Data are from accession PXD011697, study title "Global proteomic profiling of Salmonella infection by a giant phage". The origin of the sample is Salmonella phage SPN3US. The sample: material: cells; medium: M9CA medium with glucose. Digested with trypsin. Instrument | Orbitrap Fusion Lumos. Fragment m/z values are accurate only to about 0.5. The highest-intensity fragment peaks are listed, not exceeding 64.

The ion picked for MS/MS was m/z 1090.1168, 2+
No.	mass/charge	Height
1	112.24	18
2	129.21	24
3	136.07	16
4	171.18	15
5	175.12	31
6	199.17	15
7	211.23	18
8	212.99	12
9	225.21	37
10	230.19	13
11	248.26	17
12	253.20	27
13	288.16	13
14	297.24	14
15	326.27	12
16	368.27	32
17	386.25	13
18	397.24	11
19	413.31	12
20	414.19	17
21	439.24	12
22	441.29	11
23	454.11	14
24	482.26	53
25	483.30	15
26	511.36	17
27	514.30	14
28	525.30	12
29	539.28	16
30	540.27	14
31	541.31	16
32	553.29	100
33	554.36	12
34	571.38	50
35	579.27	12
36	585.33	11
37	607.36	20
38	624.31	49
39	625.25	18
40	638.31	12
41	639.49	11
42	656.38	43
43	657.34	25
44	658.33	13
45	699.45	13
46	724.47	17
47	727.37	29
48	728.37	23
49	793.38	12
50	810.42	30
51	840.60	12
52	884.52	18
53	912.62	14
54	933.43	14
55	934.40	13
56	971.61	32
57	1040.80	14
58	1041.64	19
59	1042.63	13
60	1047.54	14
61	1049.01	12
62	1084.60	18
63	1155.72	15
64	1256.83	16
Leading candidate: [Delta:H(2)C(2)]-LLDNAAADLTAISGQKPLITK
Match probability: 90%
Modified residues: an acetaldehyde adduct on the N-terminus | Observed mass: 2178.219 Da | Order taken from the database: L1-L2, A7-D8, G14-Q15, P17-I19, T20-K21
Ion assignments:
248.26	y_2+
571.38	y_5+
699.45	y_6+
884.52	y_8+
971.61	y_9+
1084.60	y_10+
1155.72	y_11+
1256.83	y_12+
253.20	b_2+
368.27	b_3+
482.26	b_4+
553.29	b_5+
624.31	b_6+
810.42	b_8+
230.19	y_2-H2O+
607.36	b_6-NH3+
793.38	b_8-NH3+
225.21	a_2+
525.30	a_5+
483.30	b_4+ isotope
625.25	b_6+ isotope